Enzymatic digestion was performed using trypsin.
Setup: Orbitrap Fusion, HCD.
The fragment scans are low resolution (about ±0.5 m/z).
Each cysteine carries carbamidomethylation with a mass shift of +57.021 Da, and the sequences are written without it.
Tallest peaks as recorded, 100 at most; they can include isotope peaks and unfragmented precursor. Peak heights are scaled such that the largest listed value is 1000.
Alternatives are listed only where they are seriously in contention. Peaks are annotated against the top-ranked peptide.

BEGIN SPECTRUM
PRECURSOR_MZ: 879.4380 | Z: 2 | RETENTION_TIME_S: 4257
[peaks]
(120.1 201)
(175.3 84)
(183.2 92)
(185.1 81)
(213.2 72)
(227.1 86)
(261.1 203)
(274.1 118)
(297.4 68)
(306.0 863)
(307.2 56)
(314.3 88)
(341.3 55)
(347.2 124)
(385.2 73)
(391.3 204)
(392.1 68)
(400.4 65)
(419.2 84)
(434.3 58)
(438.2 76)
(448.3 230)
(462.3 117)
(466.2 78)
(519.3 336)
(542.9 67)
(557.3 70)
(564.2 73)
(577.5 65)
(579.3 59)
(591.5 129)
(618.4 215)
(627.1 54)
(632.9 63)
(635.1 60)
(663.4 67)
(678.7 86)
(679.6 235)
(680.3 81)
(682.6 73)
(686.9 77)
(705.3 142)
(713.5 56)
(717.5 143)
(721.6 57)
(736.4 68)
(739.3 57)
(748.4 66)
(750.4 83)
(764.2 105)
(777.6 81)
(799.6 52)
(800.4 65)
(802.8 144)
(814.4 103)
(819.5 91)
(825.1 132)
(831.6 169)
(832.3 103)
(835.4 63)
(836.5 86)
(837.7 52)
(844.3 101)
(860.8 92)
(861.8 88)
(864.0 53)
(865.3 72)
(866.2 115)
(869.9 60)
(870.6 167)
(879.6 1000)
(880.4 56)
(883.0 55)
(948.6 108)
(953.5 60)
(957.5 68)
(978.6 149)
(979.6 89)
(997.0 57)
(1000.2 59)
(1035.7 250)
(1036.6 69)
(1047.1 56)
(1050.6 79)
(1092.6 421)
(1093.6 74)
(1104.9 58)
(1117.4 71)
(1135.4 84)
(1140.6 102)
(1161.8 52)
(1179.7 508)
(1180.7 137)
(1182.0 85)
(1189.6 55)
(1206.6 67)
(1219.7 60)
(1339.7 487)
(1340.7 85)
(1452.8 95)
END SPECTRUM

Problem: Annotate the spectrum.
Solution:
ion	m/z
immonium F	120.1
y1	175.3
b3	306.0
y3	347.2
a4	391.3
b4	419.2
y4	448.3
y5	519.3
b5	579.3
y6	618.4
b7-H2O	705.3
y7	717.5
y15++	800.4
y8-NH3	814.4
y8	831.6
p-H2O++	870.6
y9	978.6
y9 isotope	979.6
y10	1035.7
y10 isotope	1036.6
y11	1092.6
y11 isotope	1093.6
b11	1140.6
y12-H2O	1161.8
y12	1179.7
y12 isotope	1180.7
y13	1339.7
y13 isotope	1340.7
y14	1452.8

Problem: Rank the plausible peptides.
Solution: TGFICSGGFNVVATATR
Estimated probability: 99%

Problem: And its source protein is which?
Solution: D-alanyl-D-alanine carboxypeptidase (KEC54_06915, A0AAX3WMM3), residues 217 to 233 (not unique: other genes encoding it, 1).

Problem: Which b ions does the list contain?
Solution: b3, b4, b5 and b11.